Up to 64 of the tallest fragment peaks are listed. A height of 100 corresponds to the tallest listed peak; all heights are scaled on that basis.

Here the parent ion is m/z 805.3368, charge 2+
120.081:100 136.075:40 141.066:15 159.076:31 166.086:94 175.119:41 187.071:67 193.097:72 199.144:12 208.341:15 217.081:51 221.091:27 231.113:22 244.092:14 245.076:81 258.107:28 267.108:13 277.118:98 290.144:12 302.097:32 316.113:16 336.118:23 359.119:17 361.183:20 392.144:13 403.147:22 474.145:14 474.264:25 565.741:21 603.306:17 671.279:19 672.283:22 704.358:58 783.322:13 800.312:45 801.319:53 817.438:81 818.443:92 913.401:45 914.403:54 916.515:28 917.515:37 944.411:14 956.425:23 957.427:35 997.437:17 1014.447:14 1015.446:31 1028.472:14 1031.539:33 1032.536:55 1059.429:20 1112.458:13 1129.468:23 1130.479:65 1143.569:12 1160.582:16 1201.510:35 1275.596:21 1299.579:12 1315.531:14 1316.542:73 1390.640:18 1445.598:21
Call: ADAFEHELTDADEF (near certain, 99%)
Modified residues: none
Error: +0.7 ppm
Share of listed intensity explained: 30%
Bonds covered: 9 of 13
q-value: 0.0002
Measured neutral mass: 1608.659 Da
Ions assigned: 120.081 = F immonium, 277.118 = y2-H2O, 166.086 = y1, 187.071 = b2, 913.401 = b8, 800.312 = b7, 302.097 = internal DAD, 159.076 = a2, 258.107 = b3, 1129.468 = b10, 403.147 = internal TDAD, 671.279 = b6, 316.113 = internal ADE, 1014.447 = b9, 1315.531 = b12, 392.144 = y3-H2O
Probable co-eluting peptide: GYDDQDVLTELADR [z=2] - 175.119 = y1, 221.091 = b2, 290.144 = y2, 336.118 = b3, 361.183 = y3, 474.264 = y4, 603.306 = y5, 704.358 = y6, 817.438 = y7, 1031.539 = y9

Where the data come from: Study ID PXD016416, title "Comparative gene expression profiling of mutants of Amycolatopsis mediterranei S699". Organism of origin: Amycolatopsis mediterranei S699. The proteins had been digested by trypsin. Acquired on Q Exactive.